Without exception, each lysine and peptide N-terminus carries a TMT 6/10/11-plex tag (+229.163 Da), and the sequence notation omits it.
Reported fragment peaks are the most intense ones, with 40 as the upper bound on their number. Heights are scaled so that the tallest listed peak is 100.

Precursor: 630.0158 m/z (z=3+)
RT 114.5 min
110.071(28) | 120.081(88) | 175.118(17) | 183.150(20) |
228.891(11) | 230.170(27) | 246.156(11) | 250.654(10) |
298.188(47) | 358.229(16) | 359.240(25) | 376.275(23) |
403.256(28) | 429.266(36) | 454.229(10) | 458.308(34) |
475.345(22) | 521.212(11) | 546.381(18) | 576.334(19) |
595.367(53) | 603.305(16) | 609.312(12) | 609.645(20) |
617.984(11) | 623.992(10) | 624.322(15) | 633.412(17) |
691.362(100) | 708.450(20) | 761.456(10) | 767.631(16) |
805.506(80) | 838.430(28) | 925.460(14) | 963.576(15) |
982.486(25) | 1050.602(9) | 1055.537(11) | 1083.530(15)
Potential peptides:
1) QAFDFSGTPIHVIAR	confident
Modifications: only the fixed ones
Chemical formula: C84[13C]4H135N22[15N]O23
Calculated monoisotopic mass: 1887.0206 Da
Error: +2.6 ppm
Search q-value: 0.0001
Protein: GTPase Der (der, A0A0E3CQD0)
Protein positions: 418-432
Observed mass: 1887.026 Da
Order taken from the database: none
Interpreted peaks:
110.071,H immonium
120.081,F immonium
175.118,y(1)
230.170,cleaved tag
246.156,y(2)
298.188,y(5)++
358.229,b(1)
359.240,y(3)
403.256,y(7)++
429.266,b(2)
458.308,y(4)
576.334,b(3)
595.367,y(5)
691.362,b(4)
708.450,y(6)
805.506,y(7)
838.430,b(5)
925.460,b(6)
963.576,y(9)
982.486,b(7)
1050.602,y(10)
1055.537,a(8)
1083.530,b(8)

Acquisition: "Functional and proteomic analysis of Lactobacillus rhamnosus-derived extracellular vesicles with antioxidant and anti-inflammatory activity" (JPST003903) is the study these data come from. The sample was taken from Lacticaseibacillus rhamnosus. The study compares the proteomes of naturally secreted extracellular vesicles (EVs) and artificially generated cell-derived vesicles (CDVs) from a water kefir isolate of Lactobacillus rhamnosus. The vesicle types were also compared in antioxidant and anti-inflammatory cell assays. Six samples were TMT 6-plex labelled and pooled into one LC-MS/MS run. The sample: strain: BS-Pro-8 (KCTC 15876BP); material: bacterial vesicles (extracellular vesicles and cell-derived vesicles, pooled); method: TMT 6-plex, nano-LC C18, Orbitrap Exploris 480; tmt channels: extracellular vesicles and cell-derived vesicles. Digested with trypsin. The fragments were produced by HCD.